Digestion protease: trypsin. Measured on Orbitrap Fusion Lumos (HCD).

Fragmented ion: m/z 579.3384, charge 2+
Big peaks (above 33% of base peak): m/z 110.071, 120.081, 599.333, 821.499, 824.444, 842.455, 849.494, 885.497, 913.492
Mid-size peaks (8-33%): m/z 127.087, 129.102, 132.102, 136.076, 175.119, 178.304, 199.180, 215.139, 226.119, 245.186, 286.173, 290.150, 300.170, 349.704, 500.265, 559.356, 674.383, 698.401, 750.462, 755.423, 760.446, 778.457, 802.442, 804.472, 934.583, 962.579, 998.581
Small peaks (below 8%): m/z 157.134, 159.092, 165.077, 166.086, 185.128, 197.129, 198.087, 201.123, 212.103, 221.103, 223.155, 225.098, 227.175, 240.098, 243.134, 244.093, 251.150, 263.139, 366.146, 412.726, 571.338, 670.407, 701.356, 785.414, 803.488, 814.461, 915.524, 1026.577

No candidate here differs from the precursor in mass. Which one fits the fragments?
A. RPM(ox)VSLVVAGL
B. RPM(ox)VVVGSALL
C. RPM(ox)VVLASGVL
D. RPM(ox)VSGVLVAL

B fits best. Counting the matched b and y ions gives 3 for A, 11 for B, 6 for C and 3 for D.

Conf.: 90%
Other possibilities: RP(ox)MVVVGSALL - 10%
Identified fragments for the first candidate: 132.10 (y1), 245.19 (y2), 500.27 (b4), 599.33 (b5), 300.17 (b5++), 698.40 (b6), 349.70 (b6++), 755.42 (b7), 842.46 (b8), 913.49 (b9), 1026.58 (b10), 227.18 (y2-H2O), 778.46 (b8-CH4SO), 824.44 (b8-H2O), 412.73 (b8-H2O++), 849.49 (b9-CH4SO), 962.58 (b10-CH4SO), 571.34 (a5), 670.41 (a6), 814.46 (a8), 885.50 (a9), 998.58 (a10)